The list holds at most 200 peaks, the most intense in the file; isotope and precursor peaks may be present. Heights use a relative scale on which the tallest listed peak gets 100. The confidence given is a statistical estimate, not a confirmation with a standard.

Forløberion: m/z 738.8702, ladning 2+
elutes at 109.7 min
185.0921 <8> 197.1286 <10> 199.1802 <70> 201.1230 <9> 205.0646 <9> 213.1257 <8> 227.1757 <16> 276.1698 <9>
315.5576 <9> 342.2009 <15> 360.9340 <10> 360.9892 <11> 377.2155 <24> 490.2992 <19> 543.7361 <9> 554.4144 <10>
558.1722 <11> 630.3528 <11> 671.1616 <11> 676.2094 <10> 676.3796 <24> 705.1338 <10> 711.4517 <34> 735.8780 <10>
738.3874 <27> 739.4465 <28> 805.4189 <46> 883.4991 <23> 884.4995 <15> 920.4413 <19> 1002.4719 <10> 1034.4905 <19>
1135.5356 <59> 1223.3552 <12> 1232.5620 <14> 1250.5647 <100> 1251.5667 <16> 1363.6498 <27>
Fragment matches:
y2 +TR: 276.1698
y3 +T: 377.2155
y4 +I: 490.2992
y5 +W: 676.3796
y6 +E: 805.4189
y7 +D: 920.4413
y8 +N: 1034.4905
y9 +T: 1135.5356
y10 +D: 1250.5647
y11 +L: 1363.6498
b2 +IL: 227.1757
b3 +D: 342.2009
y10-18: 1232.5620
a2: 199.1802
y10+i: 1251.5667
Best hit: ILDTNDEWITTR
How sure: confident
Formula: C64H101N17O23 | Calculated monoisotopic mass: 1475.7256 Da | Bonds covered: 10 of 11 | Species: Chlorobaculum tepidum | Measured neutral mass: 1475.726 Da | Residues whose order the peaks leave open: T11-R12

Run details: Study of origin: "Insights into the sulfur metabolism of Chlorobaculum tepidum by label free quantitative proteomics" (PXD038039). Sample species: Chlorobaculum tepidum TLS. Recorded for this sample: material: whole cell lysate; time: 40 hours post incubation. Enzyme used for proteolysis: trypsin. Fragment ions were generated by HCD.